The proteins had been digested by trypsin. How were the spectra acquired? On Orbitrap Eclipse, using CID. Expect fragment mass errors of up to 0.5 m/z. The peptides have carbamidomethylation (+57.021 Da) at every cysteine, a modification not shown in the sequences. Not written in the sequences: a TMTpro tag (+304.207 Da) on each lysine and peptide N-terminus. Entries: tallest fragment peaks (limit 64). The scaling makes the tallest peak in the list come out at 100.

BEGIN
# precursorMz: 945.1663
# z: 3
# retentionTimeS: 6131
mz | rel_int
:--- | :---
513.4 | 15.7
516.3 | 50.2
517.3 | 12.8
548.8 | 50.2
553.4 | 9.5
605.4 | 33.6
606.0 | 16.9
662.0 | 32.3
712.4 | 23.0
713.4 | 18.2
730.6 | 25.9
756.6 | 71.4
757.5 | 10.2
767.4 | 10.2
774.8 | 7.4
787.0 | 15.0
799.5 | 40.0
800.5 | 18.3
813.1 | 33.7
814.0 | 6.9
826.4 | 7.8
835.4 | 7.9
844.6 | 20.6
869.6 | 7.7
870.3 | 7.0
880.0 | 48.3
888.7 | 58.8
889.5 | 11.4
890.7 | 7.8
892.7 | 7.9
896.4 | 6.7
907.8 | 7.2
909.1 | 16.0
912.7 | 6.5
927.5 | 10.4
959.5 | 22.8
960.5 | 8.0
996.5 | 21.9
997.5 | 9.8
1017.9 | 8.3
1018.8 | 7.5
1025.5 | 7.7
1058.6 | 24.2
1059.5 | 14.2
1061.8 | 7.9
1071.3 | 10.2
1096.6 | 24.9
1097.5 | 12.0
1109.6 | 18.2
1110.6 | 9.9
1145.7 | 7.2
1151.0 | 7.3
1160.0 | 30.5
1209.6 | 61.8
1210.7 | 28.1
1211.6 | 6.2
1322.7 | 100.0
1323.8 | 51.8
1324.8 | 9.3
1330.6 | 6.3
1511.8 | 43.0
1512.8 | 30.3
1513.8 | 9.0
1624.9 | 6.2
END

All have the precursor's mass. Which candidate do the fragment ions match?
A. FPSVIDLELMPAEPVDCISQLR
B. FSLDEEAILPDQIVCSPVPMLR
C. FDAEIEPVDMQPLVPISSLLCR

(B)
Matched b and y ions stand at 0 for A, 16 for B and 5 for C.

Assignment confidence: 99%
Fragment ions: 516.3 y4; 712.4 y6; 799.5 y7; 959.5 y8; 1058.6 y9; 1511.8 y13; 756.6 y13++; 1624.9 y14; 813.1 y14++; 869.6 y15++; 767.4 b4; 896.4 b5; 1025.5 b6; 513.4 b6++; 1096.6 b7; 548.8 b7++; 1209.6 b8; 605.4 b8++; 1322.7 b9; 662.0 b9++; 888.7 b13++; 1017.9 b15++; 1061.8 b16++; 1160.0 b18++; 517.3 y4 M+1; 800.5 y7 M+1; 960.5 y8 M+1; 1059.5 y9 M+1; 1097.5 b7 M+1; 1210.7 b8 M+1; 1323.8 b9 M+1; 1512.8 y13 M+1